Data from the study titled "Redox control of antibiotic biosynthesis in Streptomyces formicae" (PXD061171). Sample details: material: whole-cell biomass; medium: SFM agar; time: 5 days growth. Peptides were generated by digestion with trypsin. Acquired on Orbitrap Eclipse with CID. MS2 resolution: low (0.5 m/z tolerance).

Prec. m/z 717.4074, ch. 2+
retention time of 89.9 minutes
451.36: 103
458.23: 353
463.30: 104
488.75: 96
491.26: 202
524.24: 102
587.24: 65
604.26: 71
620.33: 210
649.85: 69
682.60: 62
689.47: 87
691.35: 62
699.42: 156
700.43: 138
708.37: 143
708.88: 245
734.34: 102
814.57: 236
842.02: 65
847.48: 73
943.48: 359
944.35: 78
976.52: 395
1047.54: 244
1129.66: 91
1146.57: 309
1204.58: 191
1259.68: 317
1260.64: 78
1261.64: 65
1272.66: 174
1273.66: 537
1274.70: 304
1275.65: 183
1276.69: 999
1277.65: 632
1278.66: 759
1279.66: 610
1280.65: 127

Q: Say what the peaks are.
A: b5 (976.52); y8 (943.48); y4 (458.23); b8 (1259.68); b7 (1146.57); b6 (1047.54); y7 (814.57); b2 (620.33); b1 (491.26); precursor-H2O²⁺ (708.37); y6 (700.43); a1 (463.30); b3 (734.34); b7-NH3 (1129.66); b8 13C (1260.64); y8 13C (944.35); b4 (847.48); y5 (587.24)

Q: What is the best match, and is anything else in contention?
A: (tmtpro)-WENLEAVLR, 99%

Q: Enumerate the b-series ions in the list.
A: b1, b2, b3, b4, b5, b6, b7 and b8.

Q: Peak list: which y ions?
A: y4, y5, y6, y7 and y8.

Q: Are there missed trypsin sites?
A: It has none.

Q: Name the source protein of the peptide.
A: Arylamine N-acetyltransferase (KY5_5039, A0A291QEW7), residues 42 to 50.